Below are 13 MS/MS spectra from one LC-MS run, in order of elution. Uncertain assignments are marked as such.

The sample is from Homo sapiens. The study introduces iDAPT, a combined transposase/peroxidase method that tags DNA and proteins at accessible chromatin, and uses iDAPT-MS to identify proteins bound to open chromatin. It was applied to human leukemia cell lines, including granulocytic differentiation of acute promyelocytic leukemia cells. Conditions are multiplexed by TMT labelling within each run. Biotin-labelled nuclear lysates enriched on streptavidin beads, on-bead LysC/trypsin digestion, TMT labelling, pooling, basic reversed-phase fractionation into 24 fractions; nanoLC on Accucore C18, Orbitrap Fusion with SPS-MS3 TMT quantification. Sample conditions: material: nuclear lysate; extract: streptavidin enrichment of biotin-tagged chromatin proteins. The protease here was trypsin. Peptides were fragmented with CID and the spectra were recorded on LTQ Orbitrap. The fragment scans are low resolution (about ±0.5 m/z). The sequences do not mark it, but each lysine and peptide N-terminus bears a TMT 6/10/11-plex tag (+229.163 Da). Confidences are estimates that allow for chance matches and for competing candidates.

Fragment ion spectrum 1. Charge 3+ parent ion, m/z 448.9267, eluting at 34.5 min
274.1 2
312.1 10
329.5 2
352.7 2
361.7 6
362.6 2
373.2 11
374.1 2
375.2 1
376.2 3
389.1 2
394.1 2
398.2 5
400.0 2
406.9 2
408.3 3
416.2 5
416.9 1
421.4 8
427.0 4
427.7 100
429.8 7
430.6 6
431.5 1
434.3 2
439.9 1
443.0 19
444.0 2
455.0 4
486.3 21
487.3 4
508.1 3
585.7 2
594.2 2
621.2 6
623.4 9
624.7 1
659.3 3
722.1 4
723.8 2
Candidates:
* M[+15.9949]MLTHLVVR (0.85)
* MM[+15.9949]LTHLVVR (0.10)
Matched peaks under the best match: 312.1 y5 2+, 361.7 b4 2+, 373.2 y3, 374.1 y3 13C, 443.0 precursor-H2O 3+, 486.3 y4, 487.3 y4 13C, 508.1 b2, 621.2 b3, 623.4 y5

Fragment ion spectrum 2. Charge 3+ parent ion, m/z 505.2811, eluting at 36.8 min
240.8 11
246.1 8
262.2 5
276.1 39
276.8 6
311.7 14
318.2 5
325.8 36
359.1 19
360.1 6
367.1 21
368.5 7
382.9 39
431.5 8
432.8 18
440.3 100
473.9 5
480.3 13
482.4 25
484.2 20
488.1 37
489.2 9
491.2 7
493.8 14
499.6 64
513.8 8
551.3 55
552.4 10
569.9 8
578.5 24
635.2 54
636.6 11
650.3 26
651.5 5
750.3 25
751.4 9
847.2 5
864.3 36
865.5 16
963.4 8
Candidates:
* HLAVNDFELAR (0.99)
Matched peaks: 240.8 b2 2+, 246.1 y2, 276.1 b3 2+, 318.2 y5 2+, 325.8 b4 2+, 359.1 y3, 360.1 y3 13C, 367.1 b1, 382.9 b5 2+, 432.8 y7 2+, 440.3 b6 2+, 480.3 b2, 482.4 y8 2+, 488.1 y4, 489.2 y4 13C, 513.8 b7 2+, 551.3 b3, 552.4 b3 13C, 578.5 b8 2+, 635.2 y5, 650.3 b4, 651.5 b4 13C, 750.3 y6, 751.4 y6 13C, 864.3 y7, 865.5 y7 13C, 963.4 y8

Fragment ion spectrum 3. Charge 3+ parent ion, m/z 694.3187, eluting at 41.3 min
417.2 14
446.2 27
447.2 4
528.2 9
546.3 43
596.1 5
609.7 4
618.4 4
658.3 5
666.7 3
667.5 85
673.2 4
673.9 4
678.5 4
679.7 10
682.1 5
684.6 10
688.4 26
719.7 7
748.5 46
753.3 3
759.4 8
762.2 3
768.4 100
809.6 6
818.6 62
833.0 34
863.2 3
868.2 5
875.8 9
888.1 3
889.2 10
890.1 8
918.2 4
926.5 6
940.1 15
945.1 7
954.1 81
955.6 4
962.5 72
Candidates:
* TDASSASSFLDSDELER with a sodium ion in place of a proton (+21.982 Da); the site is not settled (0.40)
Matched peaks: 417.2 y3, 446.2 b2, 447.2 b2 13C, 528.2 y4-H2O, 546.3 y4, 658.3 b11-H2O 2+, 667.5 b11 2+, 688.4 precursor-H2O 3+, 748.5 y6, 759.4 b13-H2O 2+, 768.4 b13 2+, 818.6 y15 2+, 833.0 b14 2+, 875.8 y16 2+, 889.2 b15 2+, 954.1 b16 2+

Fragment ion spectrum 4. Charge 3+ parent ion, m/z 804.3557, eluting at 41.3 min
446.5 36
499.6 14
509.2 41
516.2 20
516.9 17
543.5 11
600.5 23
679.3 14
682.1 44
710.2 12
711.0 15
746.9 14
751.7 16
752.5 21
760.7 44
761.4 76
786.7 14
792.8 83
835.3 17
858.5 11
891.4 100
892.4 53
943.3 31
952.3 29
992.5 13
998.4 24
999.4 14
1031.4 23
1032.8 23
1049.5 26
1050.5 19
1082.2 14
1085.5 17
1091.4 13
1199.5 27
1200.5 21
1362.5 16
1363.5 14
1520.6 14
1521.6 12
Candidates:
* MGMGNN[+0.9840]YSGGYGTPDGLGGYGR (0.45)
* MGMGN[+0.9840]NYSGGYGTPDGLGGYGR (0.40)
Matched peaks under the best match: 446.5 y9 2+, 499.6 b7 2+, 509.2 y5, 516.2 y11-H2O 2+, 679.3 y7, 682.1 b11 2+, 710.2 b12 2+, 751.7 b13-H2O 2+, 760.7 b13 2+, 835.3 b6, 891.4 y9, 892.4 y9 13C, 952.3 b17 2+, 992.5 y10, 998.4 b7, 999.4 b7 13C, 1031.4 y11-H2O, 1049.5 y11, 1050.5 y11 13C, 1085.5 b8, 1199.5 b10, 1200.5 b10 13C, 1362.5 b11, 1363.5 b11 13C, 1520.6 b13, 1521.6 b13 13C

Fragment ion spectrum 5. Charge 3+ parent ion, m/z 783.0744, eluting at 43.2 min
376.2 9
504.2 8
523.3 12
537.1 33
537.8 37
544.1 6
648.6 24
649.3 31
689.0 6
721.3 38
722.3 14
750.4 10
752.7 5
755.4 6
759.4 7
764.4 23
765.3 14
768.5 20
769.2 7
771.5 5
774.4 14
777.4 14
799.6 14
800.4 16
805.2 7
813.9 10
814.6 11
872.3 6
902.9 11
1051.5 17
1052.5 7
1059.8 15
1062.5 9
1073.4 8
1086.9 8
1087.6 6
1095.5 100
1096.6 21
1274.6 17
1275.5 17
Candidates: none found

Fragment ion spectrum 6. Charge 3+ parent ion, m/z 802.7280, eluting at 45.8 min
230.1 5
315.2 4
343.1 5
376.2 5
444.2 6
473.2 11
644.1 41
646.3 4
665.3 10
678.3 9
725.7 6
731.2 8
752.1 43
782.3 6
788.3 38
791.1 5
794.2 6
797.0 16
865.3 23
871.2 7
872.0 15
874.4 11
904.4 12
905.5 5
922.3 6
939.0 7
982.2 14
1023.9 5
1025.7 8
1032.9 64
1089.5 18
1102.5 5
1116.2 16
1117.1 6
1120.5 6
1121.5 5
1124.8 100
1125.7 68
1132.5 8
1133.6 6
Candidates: unidentified

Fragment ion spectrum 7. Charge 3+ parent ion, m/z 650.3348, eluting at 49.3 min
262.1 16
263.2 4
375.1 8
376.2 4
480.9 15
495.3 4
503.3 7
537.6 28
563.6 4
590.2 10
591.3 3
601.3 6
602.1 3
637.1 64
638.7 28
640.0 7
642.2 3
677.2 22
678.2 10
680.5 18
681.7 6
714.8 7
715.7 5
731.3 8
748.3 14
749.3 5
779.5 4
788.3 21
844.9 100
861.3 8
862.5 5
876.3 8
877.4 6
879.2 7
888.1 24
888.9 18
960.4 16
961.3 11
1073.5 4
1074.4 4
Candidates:
* DWSN[+0.9840]GAVLQASSQLSR (0.90)
Matched peaks: 262.1 y2, 375.1 y3, 480.9 b7 2+, 495.3 y9 2+, 537.6 b8 2+, 590.2 y5, 591.3 y5 13C, 601.3 b9 2+, 637.1 b10 2+, 677.2 y6, 678.2 y6 13C, 680.5 b11 2+, 714.8 b12-H2O 2+, 731.3 y7-NH3, 748.3 y7, 749.3 y7 13C, 788.3 b13 2+, 844.9 b14 2+, 861.3 b6, 876.3 y8, 888.1 b15 2+, 960.4 b7, 961.3 b7 13C, 1073.5 b8

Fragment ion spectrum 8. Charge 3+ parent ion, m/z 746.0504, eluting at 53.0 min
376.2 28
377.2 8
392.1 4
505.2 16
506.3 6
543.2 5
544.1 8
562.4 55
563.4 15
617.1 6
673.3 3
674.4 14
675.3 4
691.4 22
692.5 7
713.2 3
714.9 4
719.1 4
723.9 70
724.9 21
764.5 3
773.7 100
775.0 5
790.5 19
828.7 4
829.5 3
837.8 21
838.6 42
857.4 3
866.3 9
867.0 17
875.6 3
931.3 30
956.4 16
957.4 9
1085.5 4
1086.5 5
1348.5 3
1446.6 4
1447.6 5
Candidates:
* SVGDGET[-18.0106]VEFDVVEGEK (0.25)
* SVGDGETVE[-18.0106]FDVVEGEK (0.25)
* S[-18.0106]VGDGETVEFDVVEGEK (0.15)
* SVGD[-18.0106]GETVEFDVVEGEK (0.10)
Matched peaks under the best match: 376.2 y1, 377.2 y1 13C, 505.2 y2, 506.3 y2 13C, 543.2 b9 2+, 562.4 y3, 563.4 y3 13C, 673.3 y4-H2O, 674.4 b11 2+ or y4-NH3, 691.4 y4, 692.5 y4 13C, 714.9 b12-H2O 2+, 723.9 b12 2+, 764.5 b13-H2O 2+, 773.7 b13 2+, 790.5 y5, 837.8 b14 2+, 857.4 b7, 866.3 b15 2+, 931.3 b16 2+, 956.4 b8, 957.4 b8 13C, 1085.5 b9, 1446.6 b12

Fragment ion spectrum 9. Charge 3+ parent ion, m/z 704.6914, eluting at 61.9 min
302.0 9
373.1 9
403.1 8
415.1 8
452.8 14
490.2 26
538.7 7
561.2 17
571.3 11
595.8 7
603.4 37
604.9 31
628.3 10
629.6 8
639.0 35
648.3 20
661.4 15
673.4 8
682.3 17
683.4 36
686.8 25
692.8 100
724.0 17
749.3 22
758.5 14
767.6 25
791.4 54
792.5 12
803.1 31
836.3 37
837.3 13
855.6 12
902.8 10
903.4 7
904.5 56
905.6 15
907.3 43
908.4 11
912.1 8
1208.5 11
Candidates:
* DLLGYLN[+0.9840]GEASTSASIDR (0.95)
Matched peaks: 403.1 y3, 452.8 b6 2+, 490.2 y4, 561.2 y5, 571.3 b3, 595.8 y12-H2O 2+, 603.4 b9 2+, 604.9 y12 2+, 628.3 b4, 639.0 b10 2+, 648.3 y6, 661.4 y13 2+, 673.4 b11-H2O 2+, 682.3 b11 2+, 724.0 b12-H2O 2+, 749.3 y7, 767.6 b13-H2O 2+, 791.4 b5, 792.5 b5 13C, 803.1 b14-H2O 2+, 836.3 y8, 837.3 y8 13C, 855.6 b15 2+, 902.8 b16-H2O 2+, 904.5 b6, 905.6 b6 13C, 907.3 y9, 908.4 y9 13C, 912.1 b16 2+, 1208.5 y12

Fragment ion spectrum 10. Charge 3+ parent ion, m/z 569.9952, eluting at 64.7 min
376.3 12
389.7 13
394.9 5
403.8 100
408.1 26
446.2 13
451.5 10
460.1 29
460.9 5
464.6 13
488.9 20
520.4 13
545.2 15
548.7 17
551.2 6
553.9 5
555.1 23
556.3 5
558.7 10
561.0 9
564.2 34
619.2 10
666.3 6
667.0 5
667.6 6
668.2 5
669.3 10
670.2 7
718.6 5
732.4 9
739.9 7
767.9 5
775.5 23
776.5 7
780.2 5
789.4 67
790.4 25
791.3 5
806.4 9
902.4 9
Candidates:
* LPN[+0.9840]NHIGISFIPR (0.65)
* LPNN[+0.9840]HIGISFIPR (0.30)
Matched peaks under the best match: 403.8 b5 2+, 460.1 b6 2+, 488.9 b7 2+, 520.4 y9 2+, 545.2 b8 2+, 555.1 b3, 564.2 precursor-H2O 3+, 619.2 y5, 669.3 b4, 732.4 y6, 789.4 y7, 790.4 y7 13C, 806.4 b5, 902.4 y8

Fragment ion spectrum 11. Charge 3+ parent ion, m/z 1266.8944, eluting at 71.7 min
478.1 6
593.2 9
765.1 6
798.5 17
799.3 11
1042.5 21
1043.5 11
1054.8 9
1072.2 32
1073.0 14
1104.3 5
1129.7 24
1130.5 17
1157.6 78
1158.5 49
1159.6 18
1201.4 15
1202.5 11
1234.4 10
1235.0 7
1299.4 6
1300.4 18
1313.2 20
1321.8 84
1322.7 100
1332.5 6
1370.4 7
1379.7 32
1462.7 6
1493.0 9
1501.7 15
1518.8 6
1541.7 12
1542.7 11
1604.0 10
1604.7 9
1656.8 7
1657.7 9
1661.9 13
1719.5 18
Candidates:
* LGLGIDEDDPTADDTSAAVTEEMPPLEGDDDTSR plus a sodium ion in place of a proton (+21.982 Da), site not determined (0.40)
Matched peaks: 478.1 y4, 593.2 y5, 765.1 y7, 798.5 b6, 799.3 b6 13C, 1042.5 b8, 1072.2 y20 2+, 1104.3 y10, 1129.7 y21 2+, 1157.6 b9, 1201.4 y11, 1202.5 y11 13C, 1234.4 b22 2+, 1299.4 b23 2+, 1321.8 y25 2+, 1332.5 y12, 1541.7 b13, 1542.7 b13 13C, 1604.0 b29 2+, 1656.8 b14, 1657.7 b14 13C

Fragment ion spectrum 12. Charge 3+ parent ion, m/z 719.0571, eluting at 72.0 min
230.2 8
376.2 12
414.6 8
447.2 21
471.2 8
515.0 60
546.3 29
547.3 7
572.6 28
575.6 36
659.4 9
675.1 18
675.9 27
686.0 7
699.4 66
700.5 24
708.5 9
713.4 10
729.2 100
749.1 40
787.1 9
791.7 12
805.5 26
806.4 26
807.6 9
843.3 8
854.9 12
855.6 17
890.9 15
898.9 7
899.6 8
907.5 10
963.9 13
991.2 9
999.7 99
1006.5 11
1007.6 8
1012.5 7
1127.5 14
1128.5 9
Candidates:
* LQLDSPEDAEFIVAK and a sodium ion in place of a proton (+21.982 Da), position not fixed by the fragments (0.90)
Matched peaks: 376.2 y1, 447.2 y2, 471.2 b2, 515.0 y7 2+, 546.3 y3, 547.3 y3 13C, 572.6 y8 2+, 659.4 y4, 675.1 b10 2+, 699.4 b4, 700.5 b4 13C, 729.2 y11 2+, 749.1 b11 2+, 805.5 b12 2+, 806.4 y5, 843.3 y13 2+, 854.9 b13 2+, 890.9 b14 2+, 898.9 y14-NH3 2+, 1012.5 b7, 1127.5 b8, 1128.5 b8 13C

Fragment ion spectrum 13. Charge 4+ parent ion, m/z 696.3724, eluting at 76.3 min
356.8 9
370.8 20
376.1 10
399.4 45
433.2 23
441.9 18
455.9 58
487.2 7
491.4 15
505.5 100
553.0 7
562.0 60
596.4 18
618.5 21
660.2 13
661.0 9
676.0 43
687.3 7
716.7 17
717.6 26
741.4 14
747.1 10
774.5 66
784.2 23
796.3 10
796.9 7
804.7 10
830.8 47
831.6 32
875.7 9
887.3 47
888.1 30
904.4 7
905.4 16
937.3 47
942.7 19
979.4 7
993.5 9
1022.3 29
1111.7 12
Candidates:
* IYPHGLVLLDLQSYDGDAQGK and a sodium ion in place of a proton (+21.982 Da), position not fixed by the fragments (0.90)
Matched peaks: 370.8 b4 2+, 376.1 y1, 399.4 b5 2+, 433.2 y2, 455.9 b6 2+, 505.5 b7 2+, 562.0 b8 2+, 596.4 y9 2+, 618.5 b9 2+, 660.2 y10 2+, 676.0 b10 2+, 716.7 y11 2+, 774.5 y12 2+, 796.3 b12 2+, 804.7 y6, 830.8 y13 2+, 887.3 y14 2+, 937.3 y15 2+, 993.5 y16 2+, 1022.3 y17 2+, 1111.7 b18 2+